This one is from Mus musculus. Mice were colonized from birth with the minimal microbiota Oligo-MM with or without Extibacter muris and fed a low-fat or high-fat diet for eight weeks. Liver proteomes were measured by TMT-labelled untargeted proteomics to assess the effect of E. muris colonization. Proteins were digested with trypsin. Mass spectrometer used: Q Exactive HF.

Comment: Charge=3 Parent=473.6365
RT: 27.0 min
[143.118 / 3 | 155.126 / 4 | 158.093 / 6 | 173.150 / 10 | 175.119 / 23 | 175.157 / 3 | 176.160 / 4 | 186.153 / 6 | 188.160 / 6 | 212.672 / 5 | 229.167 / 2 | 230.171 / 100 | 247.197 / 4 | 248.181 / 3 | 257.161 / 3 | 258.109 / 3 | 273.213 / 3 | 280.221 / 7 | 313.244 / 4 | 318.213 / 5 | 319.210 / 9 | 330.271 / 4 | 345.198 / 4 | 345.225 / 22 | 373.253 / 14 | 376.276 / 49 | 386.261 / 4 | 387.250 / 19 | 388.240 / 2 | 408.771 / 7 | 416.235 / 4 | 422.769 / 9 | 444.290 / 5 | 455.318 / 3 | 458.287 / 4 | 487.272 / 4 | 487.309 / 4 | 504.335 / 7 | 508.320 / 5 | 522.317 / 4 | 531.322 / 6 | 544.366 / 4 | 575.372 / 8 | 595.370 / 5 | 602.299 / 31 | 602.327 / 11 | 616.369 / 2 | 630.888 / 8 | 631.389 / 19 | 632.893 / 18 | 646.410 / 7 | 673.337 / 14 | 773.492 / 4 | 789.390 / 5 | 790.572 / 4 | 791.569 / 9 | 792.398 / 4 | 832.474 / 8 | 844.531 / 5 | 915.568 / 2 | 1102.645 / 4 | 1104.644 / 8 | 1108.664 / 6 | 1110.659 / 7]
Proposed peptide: [+229.1629]-K[+229.1629]GEAAQK[+229.1629], probability 99%
Mods: a TMT 6/10/11-plex tag on the N-terminus, a TMT 6/10/11-plex tag on K1 and a TMT 6/10/11-plex tag on K7 | Theoretical neutral mass: 1417.8861 Da | Share of listed intensity explained: 40% | Bond coverage: 5 of 6 | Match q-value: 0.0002 | From protein: Ribosome-binding protein 1 (Rrbp1, Q99PL5) | Organism: Mus musculus | Stretches of unproven order: G2-E3
Marked peaks:
[143.118 / 3 unknown | 155.126 / 4 unknown | 158.093 / 6 unknown | 173.150 / 10 unknown | 175.119 / 23 unknown | 175.157 / 3 unknown | 176.160 / 4 unknown | 186.153 / 6 unknown | 188.160 / 6 unknown | 212.672 / 5 unknown | 229.167 / 2 unknown | 230.171 / 100 whole tag | 247.197 / 4 unknown | 248.181 / 3 unknown | 257.161 / 3 unknown | 258.109 / 3 GEA internal | 273.213 / 3 unknown | 280.221 / 7 unknown | 313.244 / 4 unknown | 318.213 / 5 unknown | 319.210 / 9 unknown | 330.271 / 4 unknown | 345.198 / 4 unknown | 345.225 / 22 unknown | 373.253 / 14 unknown | 376.276 / 49 y1 | 386.261 / 4 unknown | 387.250 / 19 b3²⁺ | 388.240 / 2 unknown | 408.771 / 7 unknown | 416.235 / 4 unknown | 422.769 / 9 b4²⁺ | 444.290 / 5 unknown | 455.318 / 3 unknown | 458.287 / 4 b5²⁺ | 487.272 / 4 unknown | 487.309 / 4 y2-NH3 | 504.335 / 7 y2 | 508.320 / 5 unknown | 522.317 / 4 b6²⁺ | 531.322 / 6 unknown | 544.366 / 4 unknown | 575.372 / 8 y3 | 595.370 / 5 unknown | 602.299 / 31 unknown | 602.327 / 11 unknown | 616.369 / 2 unknown | 630.888 / 8 unknown | 631.389 / 19 unknown | 632.893 / 18 unknown | 646.410 / 7 y4 | 673.337 / 14 unknown | 773.492 / 4 b3 | 789.390 / 5 unknown | 790.572 / 4 unknown | 791.569 / 9 unknown | 792.398 / 4 unknown | 832.474 / 8 y6 | 844.531 / 5 b4 | 915.568 / 2 b5 | 1102.645 / 4 unknown | 1104.644 / 8 unknown | 1108.664 / 6 unknown | 1110.659 / 7 unknown]
Probably mixed in: [+229.1629]-DAADAVR [z=2] - 175.119 [y1], 345.225 [y3], 416.235 [b2], 487.272 [b3], 602.299 [b4], 602.327 [y6], 673.337 [b5]